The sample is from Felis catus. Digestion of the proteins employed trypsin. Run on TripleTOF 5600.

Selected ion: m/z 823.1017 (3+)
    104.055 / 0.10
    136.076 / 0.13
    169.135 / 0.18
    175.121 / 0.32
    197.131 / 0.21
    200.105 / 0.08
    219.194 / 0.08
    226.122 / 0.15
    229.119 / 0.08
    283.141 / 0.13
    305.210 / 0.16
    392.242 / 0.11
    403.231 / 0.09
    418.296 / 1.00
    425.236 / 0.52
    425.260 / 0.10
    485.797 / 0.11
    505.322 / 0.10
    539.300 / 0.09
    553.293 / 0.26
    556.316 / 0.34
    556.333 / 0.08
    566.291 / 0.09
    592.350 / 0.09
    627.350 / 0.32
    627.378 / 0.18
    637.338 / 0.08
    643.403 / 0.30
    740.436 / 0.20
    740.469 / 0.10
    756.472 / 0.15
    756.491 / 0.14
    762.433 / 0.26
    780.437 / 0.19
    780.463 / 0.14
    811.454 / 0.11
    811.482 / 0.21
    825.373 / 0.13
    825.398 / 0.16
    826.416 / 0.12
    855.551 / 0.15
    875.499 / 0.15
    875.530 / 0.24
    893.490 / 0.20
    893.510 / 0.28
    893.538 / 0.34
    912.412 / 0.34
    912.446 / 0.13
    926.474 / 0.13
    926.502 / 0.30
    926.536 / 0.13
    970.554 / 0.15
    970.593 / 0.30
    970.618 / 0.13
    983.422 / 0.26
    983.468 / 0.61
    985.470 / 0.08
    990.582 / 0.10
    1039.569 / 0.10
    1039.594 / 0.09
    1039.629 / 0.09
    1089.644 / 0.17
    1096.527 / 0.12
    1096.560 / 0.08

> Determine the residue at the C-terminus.
Arginine, i.e. R.

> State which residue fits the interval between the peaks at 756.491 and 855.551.
The interval measures 99.060 and matches valine (V), residue mass 99.068.

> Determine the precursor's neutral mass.
M = (m/z − 1.00728) × 3 = 2466.283 Da.

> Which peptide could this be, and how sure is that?
1. [iTRAQ8plex]-LPQLVDMAAQIASGMAYVER, almost certain, 99%

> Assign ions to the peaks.
175.121 is y1 | 403.231 is y3 | 566.291 is y4 | 637.338 is y5 | 825.398 is y7 | 912.412 is y8 | 983.468 is y9 | 1096.560 is y10 | 418.296 is b1 | 643.403 is b3 | 756.491 is b4 | 855.551 is b5 | 970.593 is b6 | 104.055 is Imm-M | 136.076 is Imm-Y

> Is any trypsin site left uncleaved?
Zero.